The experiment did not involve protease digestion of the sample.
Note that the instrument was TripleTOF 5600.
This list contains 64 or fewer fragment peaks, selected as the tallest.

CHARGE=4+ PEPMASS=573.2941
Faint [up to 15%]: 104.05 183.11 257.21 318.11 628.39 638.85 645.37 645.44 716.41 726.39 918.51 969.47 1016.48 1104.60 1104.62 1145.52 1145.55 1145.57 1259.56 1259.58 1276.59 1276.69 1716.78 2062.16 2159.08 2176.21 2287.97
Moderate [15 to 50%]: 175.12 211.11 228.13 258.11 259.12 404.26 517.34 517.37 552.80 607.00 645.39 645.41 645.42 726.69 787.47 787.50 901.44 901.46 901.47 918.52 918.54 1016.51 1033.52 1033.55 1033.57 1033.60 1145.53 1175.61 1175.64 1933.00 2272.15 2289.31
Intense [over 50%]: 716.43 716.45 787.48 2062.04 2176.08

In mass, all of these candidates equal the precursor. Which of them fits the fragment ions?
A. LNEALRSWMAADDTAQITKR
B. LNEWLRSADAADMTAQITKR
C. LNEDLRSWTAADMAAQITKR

Option C.

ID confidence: 0.99
Fragment assignments: 175.12 y(1)+, 404.26 y(3)+, 517.34 y(4)+, 645.41 y(5)+, 716.45 y(6)+, 787.48 y(7)+, 918.52 y(8)+, 1033.55 y(9)+, 1104.60 y(10)+, 552.80 y(10)++, 1175.61 y(11)+, 1276.69 y(12)+, 638.85 y(12)++, 607.00 y(16)+++, 228.13 b(2)+, 628.39 y(5)-NH3+, 901.47 y(8)-NH3+, 1016.51 y(9)-NH3+, 2159.08 y(19)-H2O+, 211.11 b(2)-NH3+, 258.11 internal AAD, 318.11 internal ADM, 104.05 imm(M)